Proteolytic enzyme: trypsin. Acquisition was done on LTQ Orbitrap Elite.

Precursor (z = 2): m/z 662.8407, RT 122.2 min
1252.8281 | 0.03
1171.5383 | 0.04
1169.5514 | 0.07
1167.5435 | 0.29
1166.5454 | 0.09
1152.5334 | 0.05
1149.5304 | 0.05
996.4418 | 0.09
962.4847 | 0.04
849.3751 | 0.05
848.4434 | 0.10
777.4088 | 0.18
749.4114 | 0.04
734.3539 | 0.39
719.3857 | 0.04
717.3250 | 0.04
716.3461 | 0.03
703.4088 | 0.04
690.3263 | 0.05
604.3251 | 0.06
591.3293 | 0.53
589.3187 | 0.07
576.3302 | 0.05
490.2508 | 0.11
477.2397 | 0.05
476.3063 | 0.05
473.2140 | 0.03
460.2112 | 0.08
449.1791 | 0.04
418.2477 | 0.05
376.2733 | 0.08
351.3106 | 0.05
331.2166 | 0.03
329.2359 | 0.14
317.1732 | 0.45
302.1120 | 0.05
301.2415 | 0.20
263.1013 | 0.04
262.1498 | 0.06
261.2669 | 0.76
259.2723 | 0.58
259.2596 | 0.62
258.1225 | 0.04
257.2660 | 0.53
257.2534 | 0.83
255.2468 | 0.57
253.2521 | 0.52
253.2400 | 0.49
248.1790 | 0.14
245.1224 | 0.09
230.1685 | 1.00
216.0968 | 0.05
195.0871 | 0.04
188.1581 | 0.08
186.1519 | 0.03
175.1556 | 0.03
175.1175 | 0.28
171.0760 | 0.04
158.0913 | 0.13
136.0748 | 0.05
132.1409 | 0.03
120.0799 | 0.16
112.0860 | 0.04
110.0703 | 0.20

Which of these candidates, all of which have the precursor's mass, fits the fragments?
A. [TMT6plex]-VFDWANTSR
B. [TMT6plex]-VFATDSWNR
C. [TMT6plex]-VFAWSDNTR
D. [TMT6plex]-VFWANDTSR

Answer A: [TMT6plex]-VFDWANTSR. b and y ions with a match: 12 for A, 5 for B, 5 for C and 7 for D.

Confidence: firm
Ion assignments: {"imm(R-NH3)": 112.0860, "imm(F)": 120.0799, "y1-NH3": 158.0913, "y1": 175.1175, "cleaved tag": 230.1685, "y2-NH3": 245.1224, "y2": 262.1498, "a1": 301.2415, "b1": 329.2359, "FDW internal": 449.1791, "y4-NH3": 460.2112, "WANT internal": 473.2140, "b2": 476.3063, "y4": 477.2397, "b3": 591.3293, "y6-H2O": 716.3461, "y6-NH3": 717.3250, "y6": 734.3539, "a4": 749.4114, "b4": 777.4088, "b5": 848.4434, "y7": 849.3751, "b6": 962.4847, "y8": 996.4418}